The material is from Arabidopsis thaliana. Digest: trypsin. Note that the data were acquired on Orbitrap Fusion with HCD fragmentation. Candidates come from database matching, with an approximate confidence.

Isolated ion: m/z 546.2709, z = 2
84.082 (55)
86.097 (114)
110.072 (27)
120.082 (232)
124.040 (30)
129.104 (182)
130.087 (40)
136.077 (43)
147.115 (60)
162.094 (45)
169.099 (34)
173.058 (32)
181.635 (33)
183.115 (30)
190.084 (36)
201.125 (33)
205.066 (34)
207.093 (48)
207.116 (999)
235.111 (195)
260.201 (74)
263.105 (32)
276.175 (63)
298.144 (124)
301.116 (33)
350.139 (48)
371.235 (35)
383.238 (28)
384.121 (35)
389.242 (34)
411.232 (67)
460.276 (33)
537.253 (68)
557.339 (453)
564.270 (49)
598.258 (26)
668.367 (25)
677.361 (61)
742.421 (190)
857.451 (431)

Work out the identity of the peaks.
y1 +K 147.115; y2 +L 260.201; y3 +E 389.242; y5 +PA 557.339; y7 +GQ 742.421; y8 +D 857.451; b2 +SF 235.111; b3 +D 350.139; y1-H2O 129.104; y1-NH3 130.087; y3-H2O 371.235; y6-NH3 668.367; a2 207.116; int. PA 169.099; int. DG 173.058; int. FD 263.105; int. PAE 298.144; int. PAEL 411.232; immonium K-NH3 84.082; immonium L/I 86.097; immonium F 120.082

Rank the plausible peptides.
  SFDGQPAELK 0.99

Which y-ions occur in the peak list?
y1, y2, y3, y5, y7 and y8.

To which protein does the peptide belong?
Aconitate hydratase 3, mitochondrial (ACO3, Q9SIB9), residues 512 to 521; number of other genes with the same peptide: 1.

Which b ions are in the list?
b2 and b3.

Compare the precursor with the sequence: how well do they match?
Calculated m/z: 546.2720; error: -2.1 ppm.